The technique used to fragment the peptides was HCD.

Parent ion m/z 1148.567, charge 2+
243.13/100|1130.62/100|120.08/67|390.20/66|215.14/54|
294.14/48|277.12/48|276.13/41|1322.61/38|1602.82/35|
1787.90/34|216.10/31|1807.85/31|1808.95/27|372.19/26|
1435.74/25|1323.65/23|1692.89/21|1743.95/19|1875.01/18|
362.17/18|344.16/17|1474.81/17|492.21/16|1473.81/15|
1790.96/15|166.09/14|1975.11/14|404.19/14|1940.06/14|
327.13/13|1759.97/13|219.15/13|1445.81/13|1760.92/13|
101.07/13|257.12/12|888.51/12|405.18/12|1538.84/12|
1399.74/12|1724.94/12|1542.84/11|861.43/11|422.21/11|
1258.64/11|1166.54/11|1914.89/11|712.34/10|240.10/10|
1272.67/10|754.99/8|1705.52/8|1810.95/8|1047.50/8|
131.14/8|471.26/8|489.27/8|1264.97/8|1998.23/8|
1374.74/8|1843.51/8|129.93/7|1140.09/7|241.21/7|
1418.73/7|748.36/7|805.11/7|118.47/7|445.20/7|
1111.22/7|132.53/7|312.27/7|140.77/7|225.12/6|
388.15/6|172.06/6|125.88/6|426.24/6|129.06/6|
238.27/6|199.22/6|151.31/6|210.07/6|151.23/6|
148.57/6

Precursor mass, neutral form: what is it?
Mass (neutral) 2295.119 Da, computed as (m/z − 1.00728) × 2.

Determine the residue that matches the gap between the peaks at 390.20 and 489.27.
The observed gap, 99.07, agrees with the residue mass of valine (V), 99.07.

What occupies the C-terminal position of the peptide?
Phenylalanine (F)

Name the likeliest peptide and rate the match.
ELFVDSGLLRPM(ox)VEGQSQQF
Chance of being right: 99%

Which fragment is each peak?
imm. Q 101.07
imm. F 120.08
y1+ 166.09
a2+ 215.14
int. QS 216.10
b2-H2O+ 225.12
b2+ 243.13
int. QQ 257.12
y2-H2O+ 276.13
y2-NH3+ 277.12
y2+ 294.14
int. QSQ 344.16
int. FVD 362.17
b3-H2O+ 372.19
b3+ 390.20
y3-H2O+ 404.19
y3-NH3+ 405.18
y3+ 422.21
b4-H2O+ 471.26
b4+ 489.27
y4-NH3+ 492.21
b8+ 861.43
b10+ 1130.62
y11+ 1322.61
b14+ 1602.82
b16+ 1787.90
y16+ 1807.85

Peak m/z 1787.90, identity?
The ion observed at m/z 1787.90 is b16+. It represents the first 16 residues (ELFVDSGLLRPMVEGQ), charge 1+.

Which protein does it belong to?
Thyroglobulin (TG, P01266), residues 414 to 433.